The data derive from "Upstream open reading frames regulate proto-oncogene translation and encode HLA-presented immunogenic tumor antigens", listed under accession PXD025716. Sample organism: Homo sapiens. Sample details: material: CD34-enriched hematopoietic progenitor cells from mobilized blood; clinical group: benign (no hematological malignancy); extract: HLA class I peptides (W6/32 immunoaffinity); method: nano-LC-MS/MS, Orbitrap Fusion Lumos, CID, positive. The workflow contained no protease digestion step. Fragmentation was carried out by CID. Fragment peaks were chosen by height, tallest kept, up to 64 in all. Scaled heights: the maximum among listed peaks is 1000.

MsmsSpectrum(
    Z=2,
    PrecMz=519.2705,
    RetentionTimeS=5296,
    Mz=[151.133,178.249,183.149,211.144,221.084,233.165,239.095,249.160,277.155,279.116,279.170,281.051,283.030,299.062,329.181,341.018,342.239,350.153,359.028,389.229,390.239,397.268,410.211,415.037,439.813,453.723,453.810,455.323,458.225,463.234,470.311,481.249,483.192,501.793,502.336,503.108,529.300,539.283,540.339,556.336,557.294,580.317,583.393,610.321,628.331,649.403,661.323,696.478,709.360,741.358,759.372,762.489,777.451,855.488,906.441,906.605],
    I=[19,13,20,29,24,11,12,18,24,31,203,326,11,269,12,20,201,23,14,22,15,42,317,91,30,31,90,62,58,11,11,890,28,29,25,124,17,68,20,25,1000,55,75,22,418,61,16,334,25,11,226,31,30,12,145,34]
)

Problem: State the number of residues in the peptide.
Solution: A total of 9 residues.

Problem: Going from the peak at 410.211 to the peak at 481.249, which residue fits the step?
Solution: Taking the difference yields 71.038, in agreement with alanine (A), residue mass 71.037.

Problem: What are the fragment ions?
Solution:
b5 557.294
y4 481.249
b6 628.331
y3 410.211
b7 759.372
y2 279.170
b8 906.441
b5-H2O 539.283
b4 458.225
y5 580.317
internal MF 279.116
y6 709.360
internal AMF 350.153
b6-H2O 610.321
a5 529.300
b3 329.181
b7-H2O 741.358

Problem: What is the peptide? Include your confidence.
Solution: SLQEVAMFL
P(correct): 0.99